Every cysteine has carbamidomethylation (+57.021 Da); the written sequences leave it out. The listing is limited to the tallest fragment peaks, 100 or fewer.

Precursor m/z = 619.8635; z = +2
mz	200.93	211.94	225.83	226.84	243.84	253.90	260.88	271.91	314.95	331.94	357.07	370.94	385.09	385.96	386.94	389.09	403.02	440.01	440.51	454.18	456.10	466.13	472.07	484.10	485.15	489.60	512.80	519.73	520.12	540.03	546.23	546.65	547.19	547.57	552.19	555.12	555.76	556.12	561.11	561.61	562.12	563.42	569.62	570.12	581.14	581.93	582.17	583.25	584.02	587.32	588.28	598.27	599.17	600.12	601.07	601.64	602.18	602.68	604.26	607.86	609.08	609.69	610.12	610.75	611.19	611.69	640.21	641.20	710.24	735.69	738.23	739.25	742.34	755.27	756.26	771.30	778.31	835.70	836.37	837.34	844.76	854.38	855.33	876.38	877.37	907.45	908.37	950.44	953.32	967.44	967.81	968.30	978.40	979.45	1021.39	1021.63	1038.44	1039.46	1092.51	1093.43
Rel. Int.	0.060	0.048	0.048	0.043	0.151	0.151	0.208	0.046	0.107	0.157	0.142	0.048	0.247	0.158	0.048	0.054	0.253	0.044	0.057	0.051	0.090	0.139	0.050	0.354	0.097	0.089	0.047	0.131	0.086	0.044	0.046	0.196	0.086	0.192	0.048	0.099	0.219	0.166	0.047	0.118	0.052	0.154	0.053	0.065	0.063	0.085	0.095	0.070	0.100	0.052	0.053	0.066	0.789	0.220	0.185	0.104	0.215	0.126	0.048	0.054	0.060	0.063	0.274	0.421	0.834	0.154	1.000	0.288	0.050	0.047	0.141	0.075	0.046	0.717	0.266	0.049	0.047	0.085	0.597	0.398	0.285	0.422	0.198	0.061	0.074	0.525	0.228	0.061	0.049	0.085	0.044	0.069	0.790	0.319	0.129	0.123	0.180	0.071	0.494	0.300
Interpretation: VTALVRPVAANQ (near certain)
Mods: none | Theoretical neutral mass: 1237.7143 Da | Precursor mass error: -1.5 ppm | Intensity explained: 64% | Backbone bonds with an ion: 9 of 11 | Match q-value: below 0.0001 | Stretches of unproven order: V1-T2, P7-V8
Interpreted peaks: y2+ (260.88), y3+ (331.94), y4+ (403.02), y6+ (599.17), y7+ (755.27), y8+ (854.38), y9+ (967.44), y10+ (1038.44), y10++ (519.73), b2+ (200.93), b3+ (271.91), b4+ (385.09), b6+ (640.21), b8+ (836.37), b9+ (907.45), b10+ (978.40), b11+ (1092.51), y3-NH3+ (314.95), y6-H2O+ (581.14), y6-NH3+ (582.17), y7-NH3+ (738.23), y10-NH3+ (1021.39), b3-H2O+ (253.90), b5-H2O+ (466.13), a4+ (357.07), a5+ (456.10), parent-H2O++ (611.19), y6+ isotope (600.12), b6+ isotope (641.20), y7-NH3+ isotope (739.25), y7+ isotope (756.26), b8+ isotope (837.34), y8+ isotope (855.33), b9+ isotope (908.37), b10+ isotope (979.45), y10+ isotope (1039.46), b11+ isotope (1093.43)

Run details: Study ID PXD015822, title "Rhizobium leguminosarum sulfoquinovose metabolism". Sample organism: Rhizobium cf. leguminosarum. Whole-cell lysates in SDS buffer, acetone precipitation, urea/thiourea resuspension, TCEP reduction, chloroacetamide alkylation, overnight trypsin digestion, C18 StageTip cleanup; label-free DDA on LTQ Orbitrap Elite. Enzyme used for proteolysis: trypsin. Run on LTQ Orbitrap Elite, fragmented with CID. The fragment scans are low resolution (about ±0.5 m/z).